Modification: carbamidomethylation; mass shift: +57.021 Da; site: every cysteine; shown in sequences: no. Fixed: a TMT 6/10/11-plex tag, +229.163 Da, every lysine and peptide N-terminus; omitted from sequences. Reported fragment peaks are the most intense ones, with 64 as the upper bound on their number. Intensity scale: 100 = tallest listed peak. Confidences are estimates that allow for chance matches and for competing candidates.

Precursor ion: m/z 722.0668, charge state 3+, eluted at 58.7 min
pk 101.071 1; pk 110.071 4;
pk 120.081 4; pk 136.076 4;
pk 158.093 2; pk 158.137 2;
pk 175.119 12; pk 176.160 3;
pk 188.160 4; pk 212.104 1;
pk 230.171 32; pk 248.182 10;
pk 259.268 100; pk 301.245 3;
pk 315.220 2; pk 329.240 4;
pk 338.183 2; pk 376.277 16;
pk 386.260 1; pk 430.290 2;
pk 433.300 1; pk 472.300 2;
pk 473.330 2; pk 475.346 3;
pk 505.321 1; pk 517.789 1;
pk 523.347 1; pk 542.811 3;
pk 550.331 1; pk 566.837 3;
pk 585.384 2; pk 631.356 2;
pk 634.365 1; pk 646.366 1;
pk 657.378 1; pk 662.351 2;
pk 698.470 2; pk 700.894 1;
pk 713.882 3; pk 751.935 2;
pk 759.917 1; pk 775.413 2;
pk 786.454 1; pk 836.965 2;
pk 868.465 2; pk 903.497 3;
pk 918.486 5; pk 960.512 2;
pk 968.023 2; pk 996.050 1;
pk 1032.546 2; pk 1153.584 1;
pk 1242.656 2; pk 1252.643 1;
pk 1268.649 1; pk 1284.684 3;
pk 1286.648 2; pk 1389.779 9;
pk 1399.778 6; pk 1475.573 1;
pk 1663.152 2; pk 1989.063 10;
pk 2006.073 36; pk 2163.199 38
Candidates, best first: {"VTSEEKEQLSTAIDR": "99%"}
PTMs: only the fixed ones | Monoisotopic mass: 2163.1789 Da | Bonds covered: 9 of 14 | Species: Bacillus subtilis | Stretches of unproven order: S3-E4, S10-D14
Fragment matches:
101.071: imm(Q)
158.093: y1-NH3
175.119: y1
230.171: intact tag
301.245: a1
329.240: b1
430.290: b2
566.837: b6²⁺
631.356: b7²⁺
646.366: b4
662.351: y6
751.935: b9²⁺
759.917: y11²⁺
775.413: b5
786.454: b10-H2O²⁺
836.965: b11-H2O²⁺
903.497: y8
918.486: y14²⁺
1032.546: y9
1389.779: b8

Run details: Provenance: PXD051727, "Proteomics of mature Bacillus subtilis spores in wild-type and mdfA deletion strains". Sample origin: Bacillus subtilis PY79. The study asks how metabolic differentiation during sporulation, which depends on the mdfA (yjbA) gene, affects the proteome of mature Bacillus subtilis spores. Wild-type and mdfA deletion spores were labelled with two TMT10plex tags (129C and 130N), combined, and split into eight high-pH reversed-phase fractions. The sample: strain: PY79; material: mature spores; extract: high pH reversed-phase peptide fraction; fraction: 3. The proteins underwent trypsin digestion. Instrument: Orbitrap Fusion.